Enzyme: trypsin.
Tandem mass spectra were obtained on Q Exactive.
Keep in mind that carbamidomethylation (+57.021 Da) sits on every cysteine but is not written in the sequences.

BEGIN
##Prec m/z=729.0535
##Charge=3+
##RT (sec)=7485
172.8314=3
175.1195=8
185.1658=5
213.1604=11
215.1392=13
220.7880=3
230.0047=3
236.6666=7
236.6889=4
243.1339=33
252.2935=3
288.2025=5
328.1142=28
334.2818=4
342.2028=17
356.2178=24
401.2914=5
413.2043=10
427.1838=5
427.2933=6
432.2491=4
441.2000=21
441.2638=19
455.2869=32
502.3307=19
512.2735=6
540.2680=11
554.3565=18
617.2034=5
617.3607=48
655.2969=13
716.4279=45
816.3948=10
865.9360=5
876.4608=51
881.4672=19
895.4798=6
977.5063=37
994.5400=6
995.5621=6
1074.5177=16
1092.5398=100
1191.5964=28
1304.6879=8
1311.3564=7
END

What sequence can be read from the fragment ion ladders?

The 3+ precursor at m/z 729.0535 corresponds to a neutral mass of 2184.139 Da.

y ions in order from the C-terminus, measured from water plus a proton (19.018):
y1 175.1195: +156.1017 = R
y2 288.2025: +113.0830 = L/I
y3 401.2914: +113.0889 = L/I
y4 502.3307: +101.0393 = T
y5 617.3607: +115.0300 = D
y6 716.4279: +99.0672 = V
y7 876.4608: +160.0329 = C(+57.02)
y8 977.5063: +101.0455 = T
y9 1092.5398: +115.0335 = D
y10 1191.5964: +99.0566 = V
y11 1304.6879: +113.0915 = L/I
Step from the last y ion to MH+: 880.46 = a gap, left open

Start at 1.007 (a proton) and follow the b series from the N-terminus:
b2 243.1339: +242.1266 = a gap that fits E + L/I, or K + N (order open)
b3 356.2178: +113.0839 = L/I
b4 455.2869: +99.0691 = V
b5 554.3565: +99.0696 = V
b? 881.4672: +327.1107 = a gap, left open
b? 994.5400: +113.0728 = L/I

The steps fix <242.1266>LVV<327.1107>LVDTCVDTLLR, where a mass stands for residues that they leave open. Each L may be isoleucine.

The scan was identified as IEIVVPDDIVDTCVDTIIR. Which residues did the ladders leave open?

242.1266 = IE (calculated 242.127)
327.1107 = PDD (calculated 327.107)
Its calculated mass is 2184.135 Da, and the precursor gives 2184.139.

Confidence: 99%
Matched peaks: 1092.54 -> y_9, 876.46 -> y_7, 617.36 -> y_5, 716.43 -> y_6, 977.51 -> y_8, 243.13 -> b_2, 455.29 -> b_4, 1191.60 -> y_10, 328.11 -> PDD internal, 356.22 -> b_3, 441.20 -> PDDI internal, 881.47 -> b_8, 502.33 -> y_4, 554.36 -> b_5, 342.20 -> EIV internal, 1074.52 -> y_9-H2O, 655.30 -> PDDIVD internal, 215.14 -> a_2, 540.27 -> PDDIV internal, 213.16 -> IV internal, 816.39 -> y_14 2+, 1304.69 -> y_11, 175.12 -> y_1, 427.29 -> a_4, 994.54 -> b_9, 288.20 -> y_2, 401.29 -> y_3, 865.94 -> y_15 2+, 427.18 -> VPDD internal, 185.17 -> IV-CO internal